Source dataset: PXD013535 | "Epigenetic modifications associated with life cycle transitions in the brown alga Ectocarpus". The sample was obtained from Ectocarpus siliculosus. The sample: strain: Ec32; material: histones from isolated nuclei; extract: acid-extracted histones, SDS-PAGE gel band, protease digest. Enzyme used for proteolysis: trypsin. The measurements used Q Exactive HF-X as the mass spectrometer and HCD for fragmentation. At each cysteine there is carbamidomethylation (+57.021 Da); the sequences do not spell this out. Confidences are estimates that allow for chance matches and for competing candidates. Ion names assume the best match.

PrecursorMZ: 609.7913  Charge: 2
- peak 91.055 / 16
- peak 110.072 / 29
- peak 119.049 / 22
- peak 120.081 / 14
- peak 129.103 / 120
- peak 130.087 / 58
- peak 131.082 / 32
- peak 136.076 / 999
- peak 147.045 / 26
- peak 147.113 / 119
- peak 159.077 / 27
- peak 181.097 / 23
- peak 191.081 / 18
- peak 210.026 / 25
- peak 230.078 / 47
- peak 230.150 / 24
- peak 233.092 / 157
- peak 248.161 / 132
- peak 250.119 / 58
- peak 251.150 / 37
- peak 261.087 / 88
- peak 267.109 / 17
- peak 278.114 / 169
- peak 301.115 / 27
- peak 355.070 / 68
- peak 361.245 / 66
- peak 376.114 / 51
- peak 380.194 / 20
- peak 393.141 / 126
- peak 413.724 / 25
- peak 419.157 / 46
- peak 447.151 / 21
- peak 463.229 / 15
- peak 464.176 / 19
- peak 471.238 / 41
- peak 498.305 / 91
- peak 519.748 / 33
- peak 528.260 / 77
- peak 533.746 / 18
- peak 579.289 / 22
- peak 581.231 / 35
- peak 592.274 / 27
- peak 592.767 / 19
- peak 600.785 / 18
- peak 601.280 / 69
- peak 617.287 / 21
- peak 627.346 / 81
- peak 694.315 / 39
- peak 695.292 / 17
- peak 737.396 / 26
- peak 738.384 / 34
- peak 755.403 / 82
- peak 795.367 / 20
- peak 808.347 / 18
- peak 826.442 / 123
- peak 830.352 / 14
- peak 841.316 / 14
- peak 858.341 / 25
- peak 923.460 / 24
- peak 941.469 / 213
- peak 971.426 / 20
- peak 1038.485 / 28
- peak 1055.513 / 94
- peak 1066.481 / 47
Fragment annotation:
  147.11 y1 +K
  248.16 y2 +T
  361.25 y3 +L
  498.31 y4 +H
  627.35 y5 +E
  755.40 y6 +Q
  826.44 y7 +A
  413.72 y7++
  941.47 y8 +D
  471.24 y8++
  1055.51 y9 +N
  528.26 y9++
  278.11 b2 +YN
  393.14 b3 +D
  464.18 b4 +A
  858.34 b7 +QEH
  971.43 b8 +L
  129.10 y1-H2O
  130.09 y1-NH3
  230.15 y2-H2O
  737.40 y6-H2O
  738.38 y6-NH3
  923.46 y8-H2O
  1038.49 y9-NH3
  519.75 y9-NH3++
  261.09 b2-NH3
  376.11 b3-NH3
  447.15 b4-NH3
  841.32 b7-NH3
  250.12 a2
  600.79 p-H2O++
  601.28 p-NH3++
  230.08 int ND
  251.15 int HL
  267.11 int EH
  301.12 int NDA
  380.19 int EHL
  110.07 imm H
  136.08 imm Y
Proposed peptide: YNDAQEHLTK (confidence 0.99)
Error: +0.3 ppm | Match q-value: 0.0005 | From protein: Extrinsic protein in photosystem II (Esi_0099_0089, D8LUC2)